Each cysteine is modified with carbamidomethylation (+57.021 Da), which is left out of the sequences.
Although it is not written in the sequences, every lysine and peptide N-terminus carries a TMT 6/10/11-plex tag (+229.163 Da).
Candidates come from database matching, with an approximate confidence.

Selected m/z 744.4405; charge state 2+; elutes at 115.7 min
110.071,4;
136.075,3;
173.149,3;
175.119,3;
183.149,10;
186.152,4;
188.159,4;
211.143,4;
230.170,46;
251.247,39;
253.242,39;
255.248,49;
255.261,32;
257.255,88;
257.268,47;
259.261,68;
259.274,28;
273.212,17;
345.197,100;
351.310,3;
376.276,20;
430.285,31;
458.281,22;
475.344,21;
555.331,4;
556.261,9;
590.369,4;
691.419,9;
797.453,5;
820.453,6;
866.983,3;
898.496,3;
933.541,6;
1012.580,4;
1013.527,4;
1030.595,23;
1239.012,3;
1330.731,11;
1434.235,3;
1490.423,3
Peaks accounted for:
  345.197 b_1
  230.170 tag ion
  430.285 a_2
  1030.595 y_7
  458.281 b_2
  475.344 y_2
  376.276 y_1
  691.419 y_4
  556.261 int PLETD
  820.453 y_5
  933.541 y_6
  797.453 b_5
  555.331 b_3
  590.369 y_3
  1012.580 y_7-H2O
  1013.527 b_7
  898.496 b_6
Top hit: DIPLETDVK [99%]
Modifications: only the fixed ones | Monoisotopic mass: 1486.8649 Da | Error: +1.1 ppm | Share of listed intensity explained: 41% | Backbone bonds with an ion: 8 of 8

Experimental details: Taxonomy: Mytilus galloprovincialis. The sample: material: oocytes; multiplexed conditions: seawater control, DMSO 1.5 M, ethylene glycol 1.5 M, each cryoprotectant with flash freezing or monitored slow freezing; fraction: 3. Proteolysis: trypsin. The instrument used was LTQ Orbitrap Elite.